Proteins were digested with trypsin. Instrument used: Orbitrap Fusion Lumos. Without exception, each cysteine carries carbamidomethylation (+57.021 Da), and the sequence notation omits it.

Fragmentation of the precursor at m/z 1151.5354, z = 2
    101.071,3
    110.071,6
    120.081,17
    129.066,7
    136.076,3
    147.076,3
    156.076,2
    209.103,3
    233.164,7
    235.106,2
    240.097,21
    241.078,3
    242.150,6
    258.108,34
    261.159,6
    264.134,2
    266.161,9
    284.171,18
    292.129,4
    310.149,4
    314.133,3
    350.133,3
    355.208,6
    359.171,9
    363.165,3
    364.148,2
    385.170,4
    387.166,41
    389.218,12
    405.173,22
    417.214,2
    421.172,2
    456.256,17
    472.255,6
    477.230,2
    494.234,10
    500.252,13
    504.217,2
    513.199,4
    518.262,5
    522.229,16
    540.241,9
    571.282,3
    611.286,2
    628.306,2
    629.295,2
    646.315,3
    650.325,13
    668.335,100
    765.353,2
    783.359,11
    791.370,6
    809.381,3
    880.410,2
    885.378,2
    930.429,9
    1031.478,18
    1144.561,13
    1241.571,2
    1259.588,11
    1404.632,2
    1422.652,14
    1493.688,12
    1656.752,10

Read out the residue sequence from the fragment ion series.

For precursor m/z 1151.5354 and charge 2+: neutral mass 2301.056 Da.

Beginning at water plus a proton (19.018), read the y ions from the C-terminus:
y2 284.171: +265.153 = a gap that could be H + K
y3 355.208: +71.037 = A
y4 456.256: +101.048 = T
y5 571.282: +115.026 = D
y6 668.335: +97.053 = P
y7 783.359: +115.024 = D
y8 930.429: +147.070 = F
y9 1031.478: +101.049 = T
y10 1144.561: +113.083 = L/I
y11 1259.588: +115.027 = D
y12 1422.652: +163.064 = Y
y13 1493.688: +71.036 = A
y14 1656.752: +163.064 = Y
From: last y ion; to: whole peptide (MH+); difference: 645.31 = an unread stretch

b series, read from the N-terminus, starting from a proton (1.007):
b2 258.108: +257.101 = a gap that could be A + W, or C(+57.02) + P, or E + Q
b3 405.173: +147.065 = F
b4 518.262: +113.089 = L/I
b5 646.315: +128.053 = Q
b6 809.381: +163.066 = Y
b7 880.410: +71.029 = A

Combined: [gap 257.101]FLQYAYDLTFDPDTA[gap 265.153]. These steps give only the mass of each gap. Read L as L or I.

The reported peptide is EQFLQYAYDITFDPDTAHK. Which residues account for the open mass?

257.101 = EQ (calculated 257.101)
265.153 = HK (calculated 265.154)
Peptide mass: 2301.059 Da (calculated).

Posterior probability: 99%
Peak identities: imm(Q) (101.071); imm(H) (110.071); imm(F) (120.081); imm(Y) (136.076); int AH (209.103); int FL-CO (233.164); int YA (235.106); b2-H2O (240.097); int LQ (242.150); b2 (258.108); int FL (261.159); int QY-CO (264.134); y2-H2O (266.161); y2 (284.171); int QY (292.129); int TAH (310.149); int PDT (314.133); int AYD (350.133); y3 (355.208); int QYA (363.165); int TFD (364.148); int PDTA (385.170); b3-H2O (387.166); int QFL (389.218); b3 (405.173); y4 (456.256); int DITF (477.230); b4-H2O (500.252); int YAYD (513.199); b4 (518.262); int PDTAH (522.229); y5 (571.282); b5-H2O (628.306); b5-NH3 (629.295); b5 (646.315); y6-H2O (650.325); y6 (668.335); y7-H2O (765.353); y7 (783.359); b6-H2O (791.370); b6 (809.381); b7 (880.410); y8 (930.429); y9 (1031.478); y10 (1144.561); y11-H2O (1241.571); y11 (1259.588); y12-H2O (1404.632); y12 (1422.652); y13 (1493.688); y14 (1656.752)